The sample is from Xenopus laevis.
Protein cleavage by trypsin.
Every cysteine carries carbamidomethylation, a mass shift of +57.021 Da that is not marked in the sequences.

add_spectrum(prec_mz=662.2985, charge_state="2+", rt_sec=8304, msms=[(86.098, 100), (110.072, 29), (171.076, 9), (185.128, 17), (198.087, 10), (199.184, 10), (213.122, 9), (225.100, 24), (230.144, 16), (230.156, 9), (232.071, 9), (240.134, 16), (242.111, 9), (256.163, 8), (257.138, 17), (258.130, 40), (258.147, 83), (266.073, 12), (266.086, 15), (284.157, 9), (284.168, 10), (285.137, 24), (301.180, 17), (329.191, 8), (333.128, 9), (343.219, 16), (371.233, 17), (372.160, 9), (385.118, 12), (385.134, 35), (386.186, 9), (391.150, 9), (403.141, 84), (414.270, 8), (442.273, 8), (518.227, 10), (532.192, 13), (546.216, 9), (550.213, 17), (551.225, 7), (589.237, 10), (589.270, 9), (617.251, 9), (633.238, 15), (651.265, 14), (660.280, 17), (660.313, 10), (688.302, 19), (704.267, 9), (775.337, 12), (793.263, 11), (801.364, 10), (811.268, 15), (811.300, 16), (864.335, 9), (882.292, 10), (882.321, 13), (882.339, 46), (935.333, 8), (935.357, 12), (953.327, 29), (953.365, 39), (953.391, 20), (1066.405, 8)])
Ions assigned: 86.098 imm. L/I | 110.072 imm. H | 185.128 int. LA | 225.100 int. HS | 230.156 a3 | 240.134 b3-H2O | 257.138 int. FH-CO | 258.147 b3 | 266.086 y2 | 285.137 int. FH | 333.128 int. ACT | 371.233 b4 | 385.134 y3-H2O | 386.186 int. TFH | 403.141 y3 | 414.270 a5 | 442.273 b5 | 532.192 y4-H2O | 546.216 int. CTFH | 550.213 y4 | 551.225 y4+i | 633.238 y5-H2O | 651.265 y5 | 793.263 y6-H2O | 811.300 y6 | 864.335 y7-H2O | 882.321 y7 | 935.357 y8-H2O | 953.365 y8
Peptide matches:
1. SGLLAACTFHSC - 99%
Modifications: only the fixed ones; Elemental formula: C55H86N16O18S2; Monoisotopic mass: 1322.5747 Da; Precursor error: +5.8 ppm; Matched intensity: 59%; Measured neutral mass: 1322.582 Da